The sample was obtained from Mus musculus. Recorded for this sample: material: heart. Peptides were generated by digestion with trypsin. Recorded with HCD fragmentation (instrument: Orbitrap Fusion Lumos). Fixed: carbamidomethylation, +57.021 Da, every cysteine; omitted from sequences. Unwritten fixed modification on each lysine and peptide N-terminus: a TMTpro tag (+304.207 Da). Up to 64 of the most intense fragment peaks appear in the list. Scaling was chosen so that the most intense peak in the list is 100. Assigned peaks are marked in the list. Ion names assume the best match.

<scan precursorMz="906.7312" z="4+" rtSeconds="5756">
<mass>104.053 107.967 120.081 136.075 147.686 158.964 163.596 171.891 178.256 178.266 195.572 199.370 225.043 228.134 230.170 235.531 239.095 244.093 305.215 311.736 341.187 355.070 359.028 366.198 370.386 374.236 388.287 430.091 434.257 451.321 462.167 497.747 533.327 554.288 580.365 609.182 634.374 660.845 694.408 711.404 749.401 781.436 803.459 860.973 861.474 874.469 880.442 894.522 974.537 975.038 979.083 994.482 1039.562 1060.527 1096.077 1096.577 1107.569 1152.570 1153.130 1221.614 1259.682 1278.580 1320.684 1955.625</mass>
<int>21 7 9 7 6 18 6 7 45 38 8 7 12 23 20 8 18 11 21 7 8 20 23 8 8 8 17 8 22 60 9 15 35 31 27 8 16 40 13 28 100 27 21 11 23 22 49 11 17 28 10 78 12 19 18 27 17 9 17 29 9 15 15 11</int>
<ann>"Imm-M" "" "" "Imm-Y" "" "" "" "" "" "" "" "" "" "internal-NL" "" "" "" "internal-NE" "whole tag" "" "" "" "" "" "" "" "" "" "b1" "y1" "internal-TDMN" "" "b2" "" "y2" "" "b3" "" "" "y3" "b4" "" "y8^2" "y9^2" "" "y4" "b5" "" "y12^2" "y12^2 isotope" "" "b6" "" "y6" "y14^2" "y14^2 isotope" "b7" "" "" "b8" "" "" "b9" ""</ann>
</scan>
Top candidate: EVTDMNLNVINEGGIDKLGEYMEK
Probability: 99%
Molecular formula: C139[13C]21H262N32[15N]6O51S2
Monoisotopic mass: 3622.9044 Da
Error: -2.4 ppm
Cleavages seen: 18 of 23
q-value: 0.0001
From protein: Protein Niban 2 (Niban2, Q8R1F1)
Residues: 368-391
Protein's organism: Mus musculus